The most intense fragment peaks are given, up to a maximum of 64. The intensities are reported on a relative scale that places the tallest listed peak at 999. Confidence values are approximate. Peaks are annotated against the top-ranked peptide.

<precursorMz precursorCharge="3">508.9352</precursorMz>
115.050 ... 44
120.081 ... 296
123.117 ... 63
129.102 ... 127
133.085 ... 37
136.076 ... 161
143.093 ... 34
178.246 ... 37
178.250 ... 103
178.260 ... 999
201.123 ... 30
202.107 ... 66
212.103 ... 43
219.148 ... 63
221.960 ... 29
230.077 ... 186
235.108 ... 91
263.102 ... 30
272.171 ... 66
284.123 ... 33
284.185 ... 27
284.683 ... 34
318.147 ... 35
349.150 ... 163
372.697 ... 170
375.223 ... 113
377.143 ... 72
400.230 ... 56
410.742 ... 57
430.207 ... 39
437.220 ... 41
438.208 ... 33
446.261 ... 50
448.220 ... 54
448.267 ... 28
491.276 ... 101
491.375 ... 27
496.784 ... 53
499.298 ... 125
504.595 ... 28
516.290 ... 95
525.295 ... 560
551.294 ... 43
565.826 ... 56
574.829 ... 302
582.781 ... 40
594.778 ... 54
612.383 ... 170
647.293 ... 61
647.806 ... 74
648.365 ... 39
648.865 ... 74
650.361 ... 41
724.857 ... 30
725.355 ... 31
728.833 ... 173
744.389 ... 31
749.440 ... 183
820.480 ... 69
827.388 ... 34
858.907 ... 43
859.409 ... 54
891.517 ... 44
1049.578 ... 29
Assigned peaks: 272.171: y2, 400.230: y3, 499.298: y4, 612.383: y5, 749.440: y6, 375.223: y6^2, 820.480: y7, 410.742: y7^2, 891.517: y8, 446.261: y8^2, 496.784: y9^2, 1049.578: y10, 525.295: y10^2, 574.829: y11^2, 648.365: y12^2, 115.050: b2, 230.077: b3, 377.143: b4, 516.290: y10-18^2, 565.826: y11-18^2, 349.150: a4, 235.108: internal DF-28, 263.102: internal DF, 120.081: Imm-F
Ranked matches:
- GGDFVGTAAHLVQPR (confident, 99%)
Elemental formula: C67H105N21O20
Theoretical neutral mass: 1523.7845 Da
Error: -0.5 ppm
Matched intensity: 48%
Bond coverage: 12 of 14
Protein match: 2-hydroxyacyl-CoA lyase 2 (ILVBL, A1L0T0)
Measured neutral mass: 1523.784 Da

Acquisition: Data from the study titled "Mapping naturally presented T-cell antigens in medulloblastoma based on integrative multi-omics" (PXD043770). Material from Homo sapiens was analysed. The sample: material: brain tumor tissue; clinical group: medulloblastoma; extract: HLA class II immunoprecipitation (Tü39 and L243). Keep in mind that nobody digested this sample with a protease before measuring it. Fragment spectra were generated by HCD and measured on Orbitrap Fusion Lumos.